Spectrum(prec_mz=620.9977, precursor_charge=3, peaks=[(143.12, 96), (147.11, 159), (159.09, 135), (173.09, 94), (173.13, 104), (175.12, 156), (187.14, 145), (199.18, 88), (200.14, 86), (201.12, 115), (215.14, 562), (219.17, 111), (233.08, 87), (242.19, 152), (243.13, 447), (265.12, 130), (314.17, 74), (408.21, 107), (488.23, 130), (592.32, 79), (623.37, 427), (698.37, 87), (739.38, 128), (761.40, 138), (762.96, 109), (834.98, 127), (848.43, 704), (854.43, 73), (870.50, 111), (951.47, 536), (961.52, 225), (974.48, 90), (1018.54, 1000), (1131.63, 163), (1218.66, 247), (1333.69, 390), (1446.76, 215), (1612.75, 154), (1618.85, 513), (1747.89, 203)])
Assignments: y1+ (147.11) | y6+ (761.40) | y7+ (848.43) | y8+ (961.52) | y9+ (1018.54) | y10+ (1131.63) | y11+ (1218.66) | y12+ (1333.69) | y13+ (1446.76) | y15+ (1618.85) | y16+ (1747.89) | b2+ (243.13) | b3+ (314.17) | a2+ (215.14) | internal AT (173.09) | internal SL-CO (173.13) | internal SL (201.12) | internal LK (242.19)
Top hit: IEATLDSLGISDELKEK (firm, 99%)
Modified residues: none; Formula: C80H137N19O31; Calculated monoisotopic mass: 1859.9728 Da; Error: -0.8 ppm; Share of listed intensity explained: 63%; Bonds covered: 12 of 16; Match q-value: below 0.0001; Stretches of unproven order: D12-E16

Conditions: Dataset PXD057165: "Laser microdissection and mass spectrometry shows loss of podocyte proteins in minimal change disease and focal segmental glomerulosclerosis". This one is from Homo sapiens. FFPE kidney sections on PEN slides, deparaffinized; glomeruli laser-microdissected; proteins extracted by heating at 98°C in Tris/zwittergent, reduced with TCEP, alkylated with iodoacetamide, digested with trypsin/LysC; label-free LC-MS/MS on Q Exactive. Conditions of this sample: material: kidney glomeruli (laser-microdissected, FFPE biopsy); clinical group: membranous nephropathy. The proteins underwent trypsin digestion. The data come from Q Exactive.